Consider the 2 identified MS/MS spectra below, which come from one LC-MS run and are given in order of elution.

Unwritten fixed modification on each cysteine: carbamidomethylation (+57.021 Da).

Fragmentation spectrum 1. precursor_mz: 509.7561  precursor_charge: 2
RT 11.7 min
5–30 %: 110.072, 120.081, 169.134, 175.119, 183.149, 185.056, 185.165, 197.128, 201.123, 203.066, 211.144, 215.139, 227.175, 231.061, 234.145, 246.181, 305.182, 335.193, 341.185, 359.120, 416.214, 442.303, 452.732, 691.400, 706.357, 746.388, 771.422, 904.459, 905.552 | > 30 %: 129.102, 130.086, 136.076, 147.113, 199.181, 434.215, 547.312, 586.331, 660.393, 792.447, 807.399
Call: DDQLIEASK (prob. 99%)
Fragment assignments: y1 +K = 147.113, y2 +S = 234.145, y3 +A = 305.182, y5 +IE = 547.312, y6 +L = 660.393, b2 +DD = 231.061, b3 +Q = 359.120, y1-H2O = 129.102, y1-NH3 = 130.086, y4-H2O = 416.214, y7-NH3 = 771.422, a2 = 203.066

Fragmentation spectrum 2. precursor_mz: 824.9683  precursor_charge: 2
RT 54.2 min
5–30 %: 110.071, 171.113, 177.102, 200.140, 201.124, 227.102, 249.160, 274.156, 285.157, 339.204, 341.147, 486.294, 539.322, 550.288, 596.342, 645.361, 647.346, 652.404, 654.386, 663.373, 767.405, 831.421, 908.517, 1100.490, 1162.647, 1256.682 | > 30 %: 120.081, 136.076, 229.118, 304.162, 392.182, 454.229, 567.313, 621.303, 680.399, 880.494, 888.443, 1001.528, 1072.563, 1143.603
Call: LPENLLPLQSGIGNIA (prob. 85%)
Fragment assignments: b4 = 454.229, b5 +L = 567.313, b6 +L = 680.399, b11 = 1162.647, b5-NH3 = 550.288, b6-NH3 = 663.373, a5 = 539.322, a6 = 652.404

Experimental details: organism=Saccharomyces cerevisiae. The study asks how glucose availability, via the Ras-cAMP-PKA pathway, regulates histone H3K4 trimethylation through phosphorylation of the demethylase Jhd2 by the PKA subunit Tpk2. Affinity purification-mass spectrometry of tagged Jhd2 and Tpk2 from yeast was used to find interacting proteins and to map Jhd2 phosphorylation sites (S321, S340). The sample: material: affinity-purified protein complexes from cell lysate; medium: YPD rich medium; time: grown to OD600 1.0; extract: anti-FLAG or IgG bead affinity purification, on-bead trypsin digest. Digest: trypsin. Instrument = Q Exactive HF; fragmentation = HCD.